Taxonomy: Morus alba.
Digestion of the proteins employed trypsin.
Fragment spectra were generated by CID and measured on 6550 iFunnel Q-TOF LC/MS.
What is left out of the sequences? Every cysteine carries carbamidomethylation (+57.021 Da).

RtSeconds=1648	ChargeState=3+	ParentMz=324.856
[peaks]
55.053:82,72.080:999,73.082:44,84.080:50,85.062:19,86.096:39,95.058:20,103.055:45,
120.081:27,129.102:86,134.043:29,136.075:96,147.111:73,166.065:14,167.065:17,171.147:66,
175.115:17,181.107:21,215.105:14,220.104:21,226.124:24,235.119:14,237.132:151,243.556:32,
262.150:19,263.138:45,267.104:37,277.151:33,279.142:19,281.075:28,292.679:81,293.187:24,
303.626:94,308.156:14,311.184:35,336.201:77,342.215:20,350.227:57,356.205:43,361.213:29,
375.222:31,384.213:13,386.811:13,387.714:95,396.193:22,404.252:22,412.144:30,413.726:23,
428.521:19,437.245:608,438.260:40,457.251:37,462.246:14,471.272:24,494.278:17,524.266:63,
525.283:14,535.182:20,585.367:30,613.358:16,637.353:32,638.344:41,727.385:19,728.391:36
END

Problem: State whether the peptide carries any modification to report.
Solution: None to report.

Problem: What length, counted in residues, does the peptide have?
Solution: Residues: 8.

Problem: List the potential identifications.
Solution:
1) VVHIYVDK	almost certain

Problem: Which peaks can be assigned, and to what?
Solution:
72.08	V immonium
73.08	V immonium 13C
84.08	K-NH3 immonium
86.10	L/I immonium
129.10	y(1)-H2O
136.08	Y immonium
147.11	y(1)
171.15	a(2)
181.11	y(3)²⁺
237.13	internal VH
263.14	internal YV
336.20	b(3)
361.21	y(3)
387.71	y(6)²⁺
413.73	b(7)²⁺
437.25	y(7)²⁺
524.27	y(4)
637.35	y(5)

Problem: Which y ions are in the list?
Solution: y1, y3, y4, y5, y6 and y7.